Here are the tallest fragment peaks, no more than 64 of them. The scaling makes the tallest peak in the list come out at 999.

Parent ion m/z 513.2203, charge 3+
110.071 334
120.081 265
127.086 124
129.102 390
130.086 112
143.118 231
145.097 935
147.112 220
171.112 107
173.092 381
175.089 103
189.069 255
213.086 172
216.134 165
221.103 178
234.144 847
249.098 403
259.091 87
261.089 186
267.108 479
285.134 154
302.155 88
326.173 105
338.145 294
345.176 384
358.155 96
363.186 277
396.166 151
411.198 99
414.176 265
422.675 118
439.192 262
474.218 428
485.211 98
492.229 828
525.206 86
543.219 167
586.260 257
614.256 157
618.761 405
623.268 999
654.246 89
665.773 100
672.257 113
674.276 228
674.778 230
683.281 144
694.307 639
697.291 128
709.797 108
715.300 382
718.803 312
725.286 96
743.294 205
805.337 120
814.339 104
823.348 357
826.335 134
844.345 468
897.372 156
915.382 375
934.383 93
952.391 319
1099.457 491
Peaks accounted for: 110.071 = H immonium | 120.081 = F immonium | 129.102 = y1-H2O | 130.086 = y1-NH3 | 145.097 = a2 | 147.112 = y1 | 173.092 = b2 | 216.134 = y2-H2O | 234.144 = y2 | 249.098 = internal EH-H2O | 259.091 = internal Q[+0.9840]E | 261.089 = internal ME | 267.108 = internal EH | 285.134 = internal HF | 338.145 = internal AEH | 345.176 = y3-H2O | 358.155 = b6²⁺ | 363.186 = y3 | 396.166 = internal EHF-H2O | 411.198 = a4 | 414.176 = internal EHF | 422.675 = b7²⁺ | 439.192 = b4 | 474.218 = y4-H2O | 485.211 = internal AEHF | 492.229 = y4 | 543.219 = internal EHFQ[+0.9840] | 586.260 = b5 | 618.761 = y10²⁺ | 623.268 = y5 | 674.276 = y11-H2O²⁺ | 674.778 = y11-H2O²⁺+i | 683.281 = y11²⁺ | 694.307 = y6 | 697.291 = b6-H2O | 709.797 = y12-H2O²⁺ | 715.300 = b6 | 718.803 = y12²⁺ | 805.337 = y7-H2O | 823.348 = y7 | 826.335 = b7-H2O | 844.345 = b7 | 897.372 = b8-H2O | 915.382 = b8 | 934.383 = y8-H2O | 952.391 = y8 | 1099.457 = y9
Best candidate: TAEHFQ[+0.9840]EAMEESK (prob. 99%)
Modified residues: deamidation on Q6
Molecular formula: C64H96N16O26S
Protein: 45 kDa calcium-binding protein (SDF4, Q9BRK5)
Observed mass: 1536.639 Da
Order taken from the database: none

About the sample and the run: Species of origin: Homo sapiens. Enzyme: trypsin. Spectra were acquired by HCD fragmentation.